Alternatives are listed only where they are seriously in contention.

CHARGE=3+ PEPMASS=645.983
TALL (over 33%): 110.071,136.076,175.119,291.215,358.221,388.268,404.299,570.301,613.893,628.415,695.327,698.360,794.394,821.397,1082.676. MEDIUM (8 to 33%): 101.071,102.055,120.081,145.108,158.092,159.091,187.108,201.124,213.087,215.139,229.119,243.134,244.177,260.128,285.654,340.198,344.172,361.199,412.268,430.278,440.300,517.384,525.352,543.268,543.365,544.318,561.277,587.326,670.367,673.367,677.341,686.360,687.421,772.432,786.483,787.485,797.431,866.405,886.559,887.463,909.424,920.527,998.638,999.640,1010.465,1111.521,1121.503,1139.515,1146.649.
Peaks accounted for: 175.119 y1 +R, 361.199 y2 +W, 695.327 y5 +GNY, 794.394 y6 +V, 909.424 y7 +D, 1010.465 y8 +T, 1139.515 y9 +E, 244.177 b1 +(itraq4)-V, 358.221 b2 +N, 570.301 b4 +PD, 698.360 b5 +Q, 797.431 b6 +V, 158.092 y1-NH3, 344.172 y2-NH3, 1121.503 y9-H2O, 670.367 a5, 101.071 immonium Q, 102.055 immonium E, 136.076 immonium Y, 159.091 immonium W, 145.108 intact tag
Sequences that fit:
1) (itraq4)-VNPDQVETDVGNYWR - 99%
Molecular formula: C82[13C]3H126N23[15N]O28
Calculated mass: 1934.9244 Da
Share of listed intensity explained: 39%
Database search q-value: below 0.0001
From protein: Dynein axonemal heavy chain 7 (Dnah7c, A0A087WR13)
Protein positions: 791-805
Taxon: Mus musculus

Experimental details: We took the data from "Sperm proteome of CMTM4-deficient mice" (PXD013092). The analysed material came from Mus musculus. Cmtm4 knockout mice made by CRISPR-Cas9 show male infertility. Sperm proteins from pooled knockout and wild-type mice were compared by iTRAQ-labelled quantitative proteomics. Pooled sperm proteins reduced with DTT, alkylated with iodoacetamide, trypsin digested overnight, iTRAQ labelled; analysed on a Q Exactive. Conditions of this sample: material: sperm; itraq mix: Cmtm4 knockout and wild type. The digestion used trypsin. Data acquired on Q Exactive.